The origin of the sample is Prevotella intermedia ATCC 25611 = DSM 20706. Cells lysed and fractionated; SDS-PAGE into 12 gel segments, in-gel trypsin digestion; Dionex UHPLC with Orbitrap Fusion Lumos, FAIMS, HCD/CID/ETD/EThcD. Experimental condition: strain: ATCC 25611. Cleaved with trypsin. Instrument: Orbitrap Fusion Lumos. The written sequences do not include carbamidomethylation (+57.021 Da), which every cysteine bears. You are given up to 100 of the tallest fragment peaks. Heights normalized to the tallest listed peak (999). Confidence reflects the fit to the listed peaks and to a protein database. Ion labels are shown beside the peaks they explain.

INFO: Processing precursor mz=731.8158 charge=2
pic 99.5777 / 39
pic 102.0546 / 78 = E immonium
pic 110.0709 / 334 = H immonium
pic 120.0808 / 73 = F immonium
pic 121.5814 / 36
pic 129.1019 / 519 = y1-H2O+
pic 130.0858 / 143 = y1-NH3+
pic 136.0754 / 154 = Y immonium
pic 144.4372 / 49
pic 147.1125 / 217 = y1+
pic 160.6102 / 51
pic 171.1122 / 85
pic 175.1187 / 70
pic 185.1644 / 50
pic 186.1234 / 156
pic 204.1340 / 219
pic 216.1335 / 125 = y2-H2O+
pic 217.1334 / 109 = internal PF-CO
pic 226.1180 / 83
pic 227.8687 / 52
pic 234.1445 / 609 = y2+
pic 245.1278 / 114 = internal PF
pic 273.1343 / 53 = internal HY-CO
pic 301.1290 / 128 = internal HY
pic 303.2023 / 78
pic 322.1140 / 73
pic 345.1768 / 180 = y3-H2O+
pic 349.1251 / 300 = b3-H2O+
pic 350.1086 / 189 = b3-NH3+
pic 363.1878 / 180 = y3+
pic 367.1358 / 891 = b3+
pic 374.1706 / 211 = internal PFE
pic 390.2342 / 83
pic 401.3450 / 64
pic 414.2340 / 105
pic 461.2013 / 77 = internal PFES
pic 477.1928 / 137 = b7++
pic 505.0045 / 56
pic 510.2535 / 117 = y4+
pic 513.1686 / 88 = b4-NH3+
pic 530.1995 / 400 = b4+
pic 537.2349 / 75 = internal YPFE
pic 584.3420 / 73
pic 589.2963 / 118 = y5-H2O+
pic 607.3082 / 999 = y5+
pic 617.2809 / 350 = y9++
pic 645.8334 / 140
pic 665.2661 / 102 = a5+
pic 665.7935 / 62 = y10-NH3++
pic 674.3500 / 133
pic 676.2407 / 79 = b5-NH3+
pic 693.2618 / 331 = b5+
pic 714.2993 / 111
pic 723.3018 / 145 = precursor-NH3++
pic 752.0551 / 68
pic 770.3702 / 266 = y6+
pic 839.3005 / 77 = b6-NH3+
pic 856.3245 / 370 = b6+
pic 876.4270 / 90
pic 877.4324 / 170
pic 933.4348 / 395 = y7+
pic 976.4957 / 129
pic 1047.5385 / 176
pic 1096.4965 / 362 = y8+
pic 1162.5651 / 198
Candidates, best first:
* DNHYYYPFESK (99%)
Modifications: none | Molecular formula: C69H87N15O21 | Calculated monoisotopic mass: 1461.6201 Da | Mass error: -2.1 ppm | Intensity explained: 78% | Bond coverage: 9 of 10 | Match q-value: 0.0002 | Order taken from the database: D1-N2